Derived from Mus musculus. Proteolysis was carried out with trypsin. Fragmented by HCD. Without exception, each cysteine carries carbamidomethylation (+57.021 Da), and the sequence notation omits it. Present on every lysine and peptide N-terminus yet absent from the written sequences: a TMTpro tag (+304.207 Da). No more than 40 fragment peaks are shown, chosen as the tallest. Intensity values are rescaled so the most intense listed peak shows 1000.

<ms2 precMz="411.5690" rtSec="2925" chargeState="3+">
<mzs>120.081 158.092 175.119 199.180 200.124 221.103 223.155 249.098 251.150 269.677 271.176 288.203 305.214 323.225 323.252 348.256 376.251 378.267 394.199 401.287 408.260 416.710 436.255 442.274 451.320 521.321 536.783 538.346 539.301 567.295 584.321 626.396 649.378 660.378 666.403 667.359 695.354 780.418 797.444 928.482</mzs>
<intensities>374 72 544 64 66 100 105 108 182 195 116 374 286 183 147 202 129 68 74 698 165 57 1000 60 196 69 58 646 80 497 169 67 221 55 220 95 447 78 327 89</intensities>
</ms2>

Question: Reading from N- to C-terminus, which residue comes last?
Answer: Arginine (R)

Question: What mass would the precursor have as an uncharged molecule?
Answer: With 1.00728 as the proton mass, (m/z − 1.00728) × 3 = 1231.685 Da.

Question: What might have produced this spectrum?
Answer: MMQHLLR (confidence 99%)

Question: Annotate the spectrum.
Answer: y_1 (175.119), y_2 (288.203), y_3 (401.287), y_4 (538.346), y_4++ (269.677), y_5 (666.403), y_6 (797.444), b_1 (436.255), b_2 (567.295), b_3 (695.354), b_4++ (416.710), y_1-NH3 (158.092), y_2-NH3 (271.176), y_4-NH3 (521.321), y_5-NH3 (649.378), y_6-NH3 (780.418), a_1 (408.260), a_2 (539.301), a_3 (667.359), internal-HL-CO (223.155), internal-HL (251.150), tag ion (305.214)

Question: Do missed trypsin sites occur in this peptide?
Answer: No.

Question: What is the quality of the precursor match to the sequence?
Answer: theoretical_mz=411.5691; error=-0.2 ppm.